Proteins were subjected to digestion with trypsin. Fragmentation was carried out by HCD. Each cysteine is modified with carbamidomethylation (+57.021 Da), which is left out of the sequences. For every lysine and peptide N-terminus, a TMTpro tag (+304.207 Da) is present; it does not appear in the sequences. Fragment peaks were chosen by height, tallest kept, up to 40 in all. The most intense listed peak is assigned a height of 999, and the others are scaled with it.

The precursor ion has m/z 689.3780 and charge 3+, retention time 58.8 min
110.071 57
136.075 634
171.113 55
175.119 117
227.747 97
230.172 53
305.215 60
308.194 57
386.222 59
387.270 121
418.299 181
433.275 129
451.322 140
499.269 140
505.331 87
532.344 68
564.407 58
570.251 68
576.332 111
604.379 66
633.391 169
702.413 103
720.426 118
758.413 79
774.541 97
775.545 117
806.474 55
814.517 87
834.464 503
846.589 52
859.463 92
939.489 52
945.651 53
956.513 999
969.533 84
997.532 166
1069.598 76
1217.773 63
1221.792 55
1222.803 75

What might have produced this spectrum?
ISQSNYIPTQQDVLR (99%)

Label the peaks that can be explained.
175.119 is y1, 387.270 is y3, 758.413 is y6, 859.463 is y7, 956.513 is y8, 1069.598 is y9, 418.299 is b1, 505.331 is b2, 633.391 is b3, 720.426 is b4, 834.464 is b5, 997.532 is b6, 939.489 is y8-NH3, 702.413 is b4-H2O, 806.474 is a5, 969.533 is a6, 570.251 is PTQQD internal, 136.075 is imm. Y, 305.215 is whole tag

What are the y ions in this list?
y1, y3, y6, y7, y8 and y9.

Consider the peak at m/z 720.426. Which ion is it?
That's b4 at m/z 720.426, in other words the first 4 residues (ISQS), charge 1+.